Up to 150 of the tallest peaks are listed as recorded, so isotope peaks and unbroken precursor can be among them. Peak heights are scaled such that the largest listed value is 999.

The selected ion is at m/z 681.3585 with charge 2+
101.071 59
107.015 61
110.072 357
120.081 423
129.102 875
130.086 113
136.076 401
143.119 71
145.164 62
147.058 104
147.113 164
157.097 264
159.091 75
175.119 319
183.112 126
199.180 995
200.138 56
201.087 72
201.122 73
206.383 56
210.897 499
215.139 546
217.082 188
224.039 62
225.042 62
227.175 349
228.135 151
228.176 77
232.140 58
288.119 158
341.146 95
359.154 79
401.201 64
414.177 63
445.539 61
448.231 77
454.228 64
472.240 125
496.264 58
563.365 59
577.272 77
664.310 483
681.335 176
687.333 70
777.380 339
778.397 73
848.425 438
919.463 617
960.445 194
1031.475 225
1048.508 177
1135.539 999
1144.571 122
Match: ILSEAALSESWR
Assignment confidence: 99%
Modified residues: none; Mass error: +2.8 ppm; Bond coverage: 9 of 11; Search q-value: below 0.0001; Protein: Uncharacterized protein YflK (yflK, O34542); Measured neutral mass: 1360.702 Da; Residues the ladder does not order: S10-W11
Peak annotations: {"159.091": "immonium W", "175.119": "y1", "183.112": "int. LS-H2O", "199.180": "a2", "201.087": "int. EA", "201.122": "int. LS", "217.082": "int. SE", "227.175": "b2", "228.176": "b2 13C", "288.119": "int. SEA", "359.154": "int. SEAA", "401.201": "int. LSEA", "448.231": "y3", "577.272": "y4", "664.310": "y5", "777.380": "y6", "848.425": "y7", "919.463": "y8", "1031.475": "y9-NH3", "1048.508": "y9", "1135.539": "y10"}

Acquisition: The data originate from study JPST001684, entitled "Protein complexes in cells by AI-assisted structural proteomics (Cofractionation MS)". In terms of species, the sample is from Bacillus subtilis subsp. subtilis str. 168. Recorded for this sample: strain: 168. Protease used: trypsin. Instrument: Q Exactive.